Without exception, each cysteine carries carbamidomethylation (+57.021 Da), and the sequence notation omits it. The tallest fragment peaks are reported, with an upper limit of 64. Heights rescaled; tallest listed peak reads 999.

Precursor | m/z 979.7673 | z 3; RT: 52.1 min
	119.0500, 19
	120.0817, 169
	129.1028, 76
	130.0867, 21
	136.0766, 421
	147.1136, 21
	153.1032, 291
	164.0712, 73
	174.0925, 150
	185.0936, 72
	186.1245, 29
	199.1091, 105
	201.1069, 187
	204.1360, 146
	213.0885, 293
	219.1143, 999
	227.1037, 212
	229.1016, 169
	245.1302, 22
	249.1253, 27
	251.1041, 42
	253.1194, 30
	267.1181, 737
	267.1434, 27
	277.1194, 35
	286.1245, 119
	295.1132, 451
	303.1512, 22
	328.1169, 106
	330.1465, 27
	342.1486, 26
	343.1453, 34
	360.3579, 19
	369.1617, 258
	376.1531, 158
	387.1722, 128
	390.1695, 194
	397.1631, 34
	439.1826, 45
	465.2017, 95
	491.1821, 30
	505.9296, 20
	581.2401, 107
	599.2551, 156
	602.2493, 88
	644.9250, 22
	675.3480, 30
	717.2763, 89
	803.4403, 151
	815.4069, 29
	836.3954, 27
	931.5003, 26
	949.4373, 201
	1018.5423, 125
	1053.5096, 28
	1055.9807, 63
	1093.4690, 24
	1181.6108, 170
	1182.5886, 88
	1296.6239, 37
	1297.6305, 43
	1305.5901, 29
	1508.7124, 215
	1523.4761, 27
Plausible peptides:
1) YMFPMGTPDPEYPDDYSQGGTRLDGK (confidence 0.90)
Share of listed intensity explained: 53%
Cleavages seen: 11 of 25
Source protein: Alkaline phosphatase, germ cell type (ALPG, P10696)
Organism: Homo sapiens
Precursor neutral mass: 2936.280 Da
Order taken from the database: Y1-M2, F3-D9, P10-E11, P13-D14, G19-D24
Ions assigned: 120.0817 (imm F); 129.1028 (y1-H2O); 130.0867 (y1-NH3); 136.0766 (imm Y); 147.1136 (y1); 186.1245 (y2-H2O); 204.1360 (y2); 267.1181 (a2); 286.1245 (internal PMG); 295.1132 (b2); 328.1169 (internal PDD); 376.1531 (internal YPD); 387.1722 (internal PMGT); 390.1695 (internal PEY); 439.1826 (internal PDPE); 491.1821 (internal YPDD); 599.2551 (internal PMGTPD); 602.2493 (internal PDPEY); 717.2763 (internal PEYPDD); 803.4403 (y8); 836.3954 (y15++); 931.5003 (y9); 949.4373 (y17++); 1018.5423 (y10); 1181.6108 (y11); 1296.6239 (y12); 1297.6305 (y12 M+1); 1508.7124 (y14)

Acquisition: The sample was taken from Homo sapiens. The proteins were cleaved with trypsin. Fragmentation = HCD.